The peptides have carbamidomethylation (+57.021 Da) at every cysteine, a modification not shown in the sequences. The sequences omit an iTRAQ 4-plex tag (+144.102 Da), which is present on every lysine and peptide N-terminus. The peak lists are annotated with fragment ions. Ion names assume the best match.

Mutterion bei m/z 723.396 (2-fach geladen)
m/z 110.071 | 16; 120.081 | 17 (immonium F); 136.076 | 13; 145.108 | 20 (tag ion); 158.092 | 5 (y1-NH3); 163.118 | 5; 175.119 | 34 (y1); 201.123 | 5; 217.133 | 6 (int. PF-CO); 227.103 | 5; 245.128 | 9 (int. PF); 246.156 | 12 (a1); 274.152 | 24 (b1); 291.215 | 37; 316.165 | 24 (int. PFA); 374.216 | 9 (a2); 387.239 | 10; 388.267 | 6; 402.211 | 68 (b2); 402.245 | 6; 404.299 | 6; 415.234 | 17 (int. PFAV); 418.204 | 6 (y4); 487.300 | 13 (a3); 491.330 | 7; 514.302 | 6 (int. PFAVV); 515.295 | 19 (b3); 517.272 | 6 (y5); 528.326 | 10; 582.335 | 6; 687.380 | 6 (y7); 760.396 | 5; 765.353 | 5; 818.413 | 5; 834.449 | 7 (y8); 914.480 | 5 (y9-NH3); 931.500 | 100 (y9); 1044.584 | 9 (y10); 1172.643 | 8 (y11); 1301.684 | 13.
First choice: EQIPFAVVGADR
P(correct): 0.99
Formula: C62[13C]3H104N17[15N]O19
Monoisotopic mass: 1444.7796 Da
Share of listed intensity explained: 73%
Protein's organism: Mus musculus
Observed mass: 1444.777 Da
Stretches of unproven order: A6-V7, G9-D11

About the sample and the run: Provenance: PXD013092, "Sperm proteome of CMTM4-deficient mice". The sample was sourced from Mus musculus. The sample: material: sperm; itraq mix: Cmtm4 knockout and wild type. The sample was digested using trypsin. The measurements were made on Q Exactive.